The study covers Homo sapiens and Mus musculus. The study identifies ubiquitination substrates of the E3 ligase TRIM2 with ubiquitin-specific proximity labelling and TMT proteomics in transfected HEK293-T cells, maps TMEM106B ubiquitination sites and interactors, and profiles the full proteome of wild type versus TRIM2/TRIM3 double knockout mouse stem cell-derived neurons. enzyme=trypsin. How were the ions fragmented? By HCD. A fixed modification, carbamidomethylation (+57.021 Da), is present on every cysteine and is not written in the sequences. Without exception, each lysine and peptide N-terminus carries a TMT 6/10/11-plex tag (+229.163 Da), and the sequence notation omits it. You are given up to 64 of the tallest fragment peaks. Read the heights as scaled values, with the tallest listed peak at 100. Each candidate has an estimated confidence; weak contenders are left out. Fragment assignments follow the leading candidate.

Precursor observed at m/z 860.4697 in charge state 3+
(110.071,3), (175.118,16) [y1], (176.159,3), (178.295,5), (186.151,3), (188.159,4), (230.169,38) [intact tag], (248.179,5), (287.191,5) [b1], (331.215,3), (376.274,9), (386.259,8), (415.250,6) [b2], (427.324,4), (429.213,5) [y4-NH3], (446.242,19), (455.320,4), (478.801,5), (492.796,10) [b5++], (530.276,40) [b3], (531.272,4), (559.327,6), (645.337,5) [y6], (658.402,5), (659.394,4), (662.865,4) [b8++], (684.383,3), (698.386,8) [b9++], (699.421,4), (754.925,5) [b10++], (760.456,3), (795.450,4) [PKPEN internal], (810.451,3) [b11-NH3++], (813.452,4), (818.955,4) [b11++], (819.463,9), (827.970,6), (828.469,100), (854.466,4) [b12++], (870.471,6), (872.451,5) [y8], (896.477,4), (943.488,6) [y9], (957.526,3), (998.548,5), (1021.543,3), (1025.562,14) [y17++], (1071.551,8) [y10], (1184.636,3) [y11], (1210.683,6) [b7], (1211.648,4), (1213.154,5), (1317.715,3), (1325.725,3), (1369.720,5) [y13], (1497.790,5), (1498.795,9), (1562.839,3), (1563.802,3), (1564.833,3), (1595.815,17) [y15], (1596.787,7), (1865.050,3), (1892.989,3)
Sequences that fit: {"GQDPKPENAIQALNQAPSSR": "near certain, 99%"}
Molecular formula: C104[13C]8H185N31[15N]2O36 | Calculated monoisotopic mass: 2578.3869 Da | Mass error: +0.1 ppm | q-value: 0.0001 | Protein: Histone-lysine N-methyltransferase, H3 lysine-36 specific (Nsd1, O88491) | Stretches of unproven order: P4-K5, P6-E7, L13-N14, Q15-S19